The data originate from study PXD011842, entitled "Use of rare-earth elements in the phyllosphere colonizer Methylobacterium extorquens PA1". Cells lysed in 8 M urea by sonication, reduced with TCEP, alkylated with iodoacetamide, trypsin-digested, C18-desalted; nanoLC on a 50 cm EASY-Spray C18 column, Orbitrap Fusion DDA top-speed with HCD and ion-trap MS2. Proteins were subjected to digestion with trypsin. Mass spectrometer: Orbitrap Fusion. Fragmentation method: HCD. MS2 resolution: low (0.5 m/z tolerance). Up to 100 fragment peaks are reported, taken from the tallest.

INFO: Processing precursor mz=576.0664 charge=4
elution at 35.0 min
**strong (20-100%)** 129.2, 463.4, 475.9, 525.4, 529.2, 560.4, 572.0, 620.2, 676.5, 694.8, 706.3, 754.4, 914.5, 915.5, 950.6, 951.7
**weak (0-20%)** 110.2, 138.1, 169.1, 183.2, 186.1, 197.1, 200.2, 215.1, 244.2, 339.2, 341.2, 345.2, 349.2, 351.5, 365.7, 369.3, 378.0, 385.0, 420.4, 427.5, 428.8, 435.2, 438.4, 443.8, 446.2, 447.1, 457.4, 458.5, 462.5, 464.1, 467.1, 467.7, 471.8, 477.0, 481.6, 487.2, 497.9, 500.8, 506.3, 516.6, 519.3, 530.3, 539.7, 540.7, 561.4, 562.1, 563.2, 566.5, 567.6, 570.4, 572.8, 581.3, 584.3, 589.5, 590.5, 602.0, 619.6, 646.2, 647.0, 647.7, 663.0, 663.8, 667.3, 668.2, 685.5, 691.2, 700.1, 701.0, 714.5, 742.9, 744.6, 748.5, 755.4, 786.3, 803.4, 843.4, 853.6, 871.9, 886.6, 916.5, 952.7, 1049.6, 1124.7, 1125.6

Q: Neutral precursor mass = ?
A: Taking the proton mass 1.00728 off the m/z and then multiplying by 4 gives 2300.236 Da.

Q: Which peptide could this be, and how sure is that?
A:
1) GQEVRDTGAPIKVPVGHNTLGR, probability 99%

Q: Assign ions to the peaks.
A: 475.9: y9++, 463.4: y13+++, 914.5: b9+, 572.0: p-H2O++++, 694.8: y13++, 950.6: y9+, 560.4: y5+, 915.5: b9+ 13C, 706.3: y20+++, 951.7: y9+ 13C, 525.4: y10++, 676.5: b13++, 754.4: y7+, 803.4: b16++, 589.5: y11++, 646.2: y12++, 843.4: b8+, 378.0: y7++, 446.2: y4+, 186.1: b2+, 685.5: b6+ or y13-H2O++, 1124.7: b11+, 539.7: y16+++, 349.2: y6++, 506.3: b10++ or y15+++, 755.4: y7+ 13C, 169.1: b2-NH3+, 1125.6: b11+ 13C, 561.4: y5+ 13C, 1049.6: y10+, 110.2: immonium H, 345.2: y3+, 570.4: b5+, 853.6: y8+

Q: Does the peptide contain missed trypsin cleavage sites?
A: 2 left uncut: after R5 and K12.